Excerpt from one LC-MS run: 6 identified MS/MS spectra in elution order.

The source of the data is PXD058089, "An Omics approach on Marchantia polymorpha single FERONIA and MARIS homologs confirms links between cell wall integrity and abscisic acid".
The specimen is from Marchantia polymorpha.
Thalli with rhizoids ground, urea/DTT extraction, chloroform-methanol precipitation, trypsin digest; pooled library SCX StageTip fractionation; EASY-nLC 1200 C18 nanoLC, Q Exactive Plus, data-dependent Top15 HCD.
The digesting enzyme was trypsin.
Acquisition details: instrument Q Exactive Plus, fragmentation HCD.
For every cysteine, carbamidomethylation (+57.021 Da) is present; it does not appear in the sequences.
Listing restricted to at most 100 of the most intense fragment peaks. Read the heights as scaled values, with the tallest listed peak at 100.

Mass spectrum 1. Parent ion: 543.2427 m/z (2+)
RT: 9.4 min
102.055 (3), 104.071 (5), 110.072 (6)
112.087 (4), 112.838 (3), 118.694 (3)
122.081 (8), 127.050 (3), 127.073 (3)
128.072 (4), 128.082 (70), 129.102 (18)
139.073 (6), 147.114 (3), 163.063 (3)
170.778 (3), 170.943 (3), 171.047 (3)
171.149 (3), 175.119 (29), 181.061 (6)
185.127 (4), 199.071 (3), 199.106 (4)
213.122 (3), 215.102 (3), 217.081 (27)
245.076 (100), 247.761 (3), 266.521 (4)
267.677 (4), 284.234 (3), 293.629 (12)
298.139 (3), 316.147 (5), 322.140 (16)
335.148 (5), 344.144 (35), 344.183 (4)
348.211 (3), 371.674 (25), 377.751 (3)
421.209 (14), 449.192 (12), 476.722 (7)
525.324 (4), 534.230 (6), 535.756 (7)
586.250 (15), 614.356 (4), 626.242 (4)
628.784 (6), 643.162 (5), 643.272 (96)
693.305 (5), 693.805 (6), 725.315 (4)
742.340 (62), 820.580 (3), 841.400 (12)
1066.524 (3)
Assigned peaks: y1+ +R (175.119); y2+ +C (335.148); y3+ +N (449.192); y4+ +H (586.250); y4++ (293.629); y5+ +G (643.272); y5++ (322.140); y6+ +V (742.340); y6++ (371.674); y7+ +V (841.400); y7++ (421.209); b2+ +DE (245.076); b3+ +V (344.144); y5-NH3+ (626.242); y6-NH3+ (725.315); y8-H2O++ (476.722); a2+ (217.081); a3+ (316.147); Imm-E (102.055); Imm-H (110.072); Imm-R-NH3 (112.087)
Peptide: DEVVGHNCR (almost certain, 99%)
Theoretical neutral mass: 1084.4720 Da
Mass error: -1.1 ppm

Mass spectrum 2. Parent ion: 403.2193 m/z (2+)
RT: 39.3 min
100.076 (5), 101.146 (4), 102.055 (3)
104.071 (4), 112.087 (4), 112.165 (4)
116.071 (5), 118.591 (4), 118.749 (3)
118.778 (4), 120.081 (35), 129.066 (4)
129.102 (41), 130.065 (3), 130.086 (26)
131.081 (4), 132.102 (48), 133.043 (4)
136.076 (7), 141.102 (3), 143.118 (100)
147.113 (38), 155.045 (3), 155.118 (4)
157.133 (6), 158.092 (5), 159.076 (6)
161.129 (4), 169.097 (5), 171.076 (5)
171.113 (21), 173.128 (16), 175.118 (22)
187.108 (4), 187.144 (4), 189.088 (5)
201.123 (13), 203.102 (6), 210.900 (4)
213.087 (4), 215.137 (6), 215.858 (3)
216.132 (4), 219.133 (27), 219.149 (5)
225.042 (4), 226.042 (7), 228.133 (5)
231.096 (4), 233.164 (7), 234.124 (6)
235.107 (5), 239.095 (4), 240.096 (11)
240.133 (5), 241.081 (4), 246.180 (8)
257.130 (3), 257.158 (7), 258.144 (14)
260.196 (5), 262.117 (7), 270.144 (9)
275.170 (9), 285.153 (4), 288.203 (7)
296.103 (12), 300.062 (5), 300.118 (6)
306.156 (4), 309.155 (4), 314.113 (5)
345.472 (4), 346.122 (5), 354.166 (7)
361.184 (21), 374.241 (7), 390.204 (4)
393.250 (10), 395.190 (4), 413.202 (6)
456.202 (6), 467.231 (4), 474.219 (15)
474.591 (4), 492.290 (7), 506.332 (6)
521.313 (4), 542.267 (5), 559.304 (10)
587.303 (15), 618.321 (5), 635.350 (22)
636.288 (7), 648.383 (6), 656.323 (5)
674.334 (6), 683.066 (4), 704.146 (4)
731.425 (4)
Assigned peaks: y1+ +L (132.102); y2+ +S (219.133); b2+ +KS (216.132); b4+ +EE (474.219); b5+ +I (587.303); b6+ +S (674.334); y2-H2O+ (201.123); b5-H2O++ (285.153); b6-H2O+ (656.323); a5+ (559.304); Imm-E (102.055)
Peptide: KSEEISL (highly likely, 90%)
Theoretical neutral mass: 804.4229 Da
Mass error: +1.4 ppm

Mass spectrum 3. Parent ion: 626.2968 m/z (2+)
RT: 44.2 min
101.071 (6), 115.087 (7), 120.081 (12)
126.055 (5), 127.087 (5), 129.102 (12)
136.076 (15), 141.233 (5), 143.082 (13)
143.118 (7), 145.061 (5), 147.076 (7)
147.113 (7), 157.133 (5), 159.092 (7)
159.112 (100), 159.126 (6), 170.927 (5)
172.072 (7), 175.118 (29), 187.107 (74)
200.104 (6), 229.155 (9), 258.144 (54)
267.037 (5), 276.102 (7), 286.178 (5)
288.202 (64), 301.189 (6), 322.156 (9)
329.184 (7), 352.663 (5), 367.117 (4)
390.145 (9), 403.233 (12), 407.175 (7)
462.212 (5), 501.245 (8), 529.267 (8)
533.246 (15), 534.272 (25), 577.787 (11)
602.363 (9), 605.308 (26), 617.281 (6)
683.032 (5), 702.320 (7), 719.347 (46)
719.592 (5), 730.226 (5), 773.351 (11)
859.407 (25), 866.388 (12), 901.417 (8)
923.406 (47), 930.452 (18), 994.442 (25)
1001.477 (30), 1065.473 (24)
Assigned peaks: y1+ +R (175.118); y2+ +L (288.202); y3+ +D (403.233); y4+ +M (534.272); y5+ +A (605.308); y6+ +N (719.347); y7+ +M(+15.99) (866.388); y8+ +G (923.406); y8++ (462.212); y9+ +A (994.442); y10+ +A (1065.473); b2+ +SV (187.107); b3+ +A (258.144); b4+ +A (329.184); b6+ +GM(+15.99) (533.246); y6-NH3+ (702.320); y8-CH4SO+ (859.407); y10-CH4SO+ (1001.477); a2+ (159.112); a4+ (301.189); precursor-H2O++ (617.281); internal AA-CO (115.087); internal AA (143.082); internal AAG (200.104); internal AGM(+15.99) (276.102); internal AGM(+15.99)N (390.145)
Peptide: SVAAGM(+15.99)NAMDLR (almost certain, 99%)
Theoretical neutral mass: 1250.5747 Da
Mass error: +3.4 ppm

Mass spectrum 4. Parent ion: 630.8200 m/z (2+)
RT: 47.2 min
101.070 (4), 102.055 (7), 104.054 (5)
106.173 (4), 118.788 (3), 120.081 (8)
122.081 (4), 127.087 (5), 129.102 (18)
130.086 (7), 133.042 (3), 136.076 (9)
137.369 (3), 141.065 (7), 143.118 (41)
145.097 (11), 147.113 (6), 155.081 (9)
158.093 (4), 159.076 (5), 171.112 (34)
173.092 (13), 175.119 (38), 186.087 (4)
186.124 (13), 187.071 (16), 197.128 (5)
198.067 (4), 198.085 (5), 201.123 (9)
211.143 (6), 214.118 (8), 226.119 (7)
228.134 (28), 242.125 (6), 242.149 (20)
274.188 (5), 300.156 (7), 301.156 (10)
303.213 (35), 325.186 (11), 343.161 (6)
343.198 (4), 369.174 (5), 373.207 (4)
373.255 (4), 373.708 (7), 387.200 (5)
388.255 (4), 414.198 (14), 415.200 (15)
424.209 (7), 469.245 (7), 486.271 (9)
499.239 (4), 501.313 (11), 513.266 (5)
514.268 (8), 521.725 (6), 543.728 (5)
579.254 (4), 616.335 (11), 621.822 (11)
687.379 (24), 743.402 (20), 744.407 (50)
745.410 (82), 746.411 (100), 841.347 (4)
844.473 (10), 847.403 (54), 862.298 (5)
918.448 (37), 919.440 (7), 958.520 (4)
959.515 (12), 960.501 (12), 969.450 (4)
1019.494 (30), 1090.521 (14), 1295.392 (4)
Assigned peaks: y1+ +R (175.119); y2+ +V (274.188); y3+ +V (373.255); y4+ +Q (501.313); y5+ +D (616.335); y6+ +A (687.379); y7+ +C (847.403); y7++ (424.209); y8+ +A (918.448); y9+ +T (1019.494); y10+ +A (1090.521); b2+ +GL (171.112); b3+ +A (242.149); b4+ +T (343.198); y1-NH3+ (158.093); y7-H2O++ (415.200); b4-H2O+ (325.186); b10-H2O+ (969.450); a2+ (143.118); precursor-H2O++ (621.822); internal DQV (343.161); internal ADQV (414.198); Imm-Q (101.070); Imm-C(cam) (133.042)
Peptide: GLATACADQVVR (almost certain, 99%)
Theoretical neutral mass: 1259.6292 Da
Mass error: -3.0 ppm

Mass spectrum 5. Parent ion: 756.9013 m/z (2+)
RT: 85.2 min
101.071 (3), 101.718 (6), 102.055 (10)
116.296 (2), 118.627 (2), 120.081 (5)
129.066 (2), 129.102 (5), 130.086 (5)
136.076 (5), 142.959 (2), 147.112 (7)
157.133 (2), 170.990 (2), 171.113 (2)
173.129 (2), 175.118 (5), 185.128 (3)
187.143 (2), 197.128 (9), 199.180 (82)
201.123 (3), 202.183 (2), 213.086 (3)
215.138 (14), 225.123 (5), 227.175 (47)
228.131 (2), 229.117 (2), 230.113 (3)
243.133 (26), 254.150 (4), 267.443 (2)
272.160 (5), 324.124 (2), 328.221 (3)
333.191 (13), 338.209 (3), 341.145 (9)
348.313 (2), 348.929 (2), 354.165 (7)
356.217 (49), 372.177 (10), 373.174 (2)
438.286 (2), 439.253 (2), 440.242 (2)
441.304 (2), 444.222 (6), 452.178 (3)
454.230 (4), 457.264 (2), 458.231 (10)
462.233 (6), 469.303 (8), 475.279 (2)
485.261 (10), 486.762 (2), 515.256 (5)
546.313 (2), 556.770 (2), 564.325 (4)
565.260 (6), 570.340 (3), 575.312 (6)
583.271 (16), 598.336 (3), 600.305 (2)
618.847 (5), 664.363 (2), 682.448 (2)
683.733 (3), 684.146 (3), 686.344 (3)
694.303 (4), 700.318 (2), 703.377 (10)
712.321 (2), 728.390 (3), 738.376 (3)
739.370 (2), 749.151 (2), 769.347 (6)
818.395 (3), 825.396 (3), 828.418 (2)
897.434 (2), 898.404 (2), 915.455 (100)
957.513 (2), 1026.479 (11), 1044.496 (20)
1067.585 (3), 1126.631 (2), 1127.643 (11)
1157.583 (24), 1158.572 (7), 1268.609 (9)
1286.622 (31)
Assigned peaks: y1+ +K (147.112); y2+ +W (333.191); y3+ +E (462.233); y4+ +L (575.312); y5+ +Q (703.377); y6+ +D (818.395); y7+ +P (915.455); y7++ (458.231); y8+ +E (1044.496); y9+ +L (1157.583); y10+ +E (1286.622); b2+ +LI (227.175); b3+ +E (356.217); b4+ +L (469.303); y1-H2O+ (129.102); y1-NH3+ (130.086); y3-H2O+ (444.222); y5-NH3+ (686.344); y8-H2O+ (1026.479); y10-H2O+ (1268.609); b3-H2O+ (338.209); a2+ (199.180); a3+ (328.221); a4+ (441.304); internal PD (213.086); internal IE-CO (215.138); internal IE-H2O (225.123); internal IE (243.133); internal PDQ (341.145); internal ELE-H2O (354.165); internal ELE (372.177); internal PDQL (454.230); internal IELE (485.261); internal PDQLE (583.271); internal PDQLEW (769.347); Imm-Q (101.071); Imm-E (102.055)
Peptide: LIELEPDQLEWK (almost certain, 99%)
Theoretical neutral mass: 1511.7872 Da
Mass error: +0.6 ppm

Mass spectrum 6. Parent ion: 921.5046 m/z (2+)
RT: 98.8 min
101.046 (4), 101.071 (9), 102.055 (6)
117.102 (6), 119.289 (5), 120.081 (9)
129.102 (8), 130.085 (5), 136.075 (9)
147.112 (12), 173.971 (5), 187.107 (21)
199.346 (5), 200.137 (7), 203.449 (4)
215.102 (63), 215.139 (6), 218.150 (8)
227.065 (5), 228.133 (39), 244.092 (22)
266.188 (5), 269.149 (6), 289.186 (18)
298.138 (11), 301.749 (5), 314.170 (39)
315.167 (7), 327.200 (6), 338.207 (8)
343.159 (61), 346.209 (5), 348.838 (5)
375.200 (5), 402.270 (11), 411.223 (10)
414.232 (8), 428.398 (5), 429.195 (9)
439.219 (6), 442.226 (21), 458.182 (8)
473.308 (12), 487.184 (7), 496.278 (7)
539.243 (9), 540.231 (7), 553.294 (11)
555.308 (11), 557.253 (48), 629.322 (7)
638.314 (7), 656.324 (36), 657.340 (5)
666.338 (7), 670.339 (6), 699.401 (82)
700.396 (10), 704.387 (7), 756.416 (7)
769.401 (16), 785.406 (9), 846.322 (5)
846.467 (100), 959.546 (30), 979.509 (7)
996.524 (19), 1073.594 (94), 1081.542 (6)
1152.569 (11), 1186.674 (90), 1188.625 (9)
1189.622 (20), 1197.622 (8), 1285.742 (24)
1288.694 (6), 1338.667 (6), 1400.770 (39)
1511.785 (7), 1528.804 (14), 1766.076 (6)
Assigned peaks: y1+ +K (147.112); y2+ +A (218.150); y3+ +A (289.186); y4+ +L (402.270); y5+ +A (473.308); y7+ +PE (699.401); y8+ +F (846.467); y9+ +I (959.546); y10+ +N (1073.594); y11+ +I (1186.674); y12+ +V (1285.742); y13+ +D (1400.770); b2+ +DV (215.102); b3+ +V (314.170); b4+ +Q (442.226); b5+ +D (557.253); b6+ +V (656.324); b7+ +I (769.401); b9+ +NI (996.524); y1-H2O+ (129.102); y1-NH3+ (130.085); y2-H2O+ (200.137); y14-NH3+ (1511.785); b5-H2O+ (539.243); b5-NH3+ (540.231); b6-H2O+ (638.314); b9-NH3+ (979.509); a2+ (187.107); a4+ (414.232); internal VQ (228.133); internal QD (244.092); internal PEA (298.138); internal VVQ (327.200); internal VQD (343.159); internal NIF (375.200); internal PEAL (411.223); internal PEALAA (553.294); Imm-Q (101.071); Imm-E (102.055); Imm-F (120.081)
Peptide: DVVQDVINIFPEALAAK (almost certain, 99%)
Theoretical neutral mass: 1840.9935 Da
Mass error: +0.6 ppm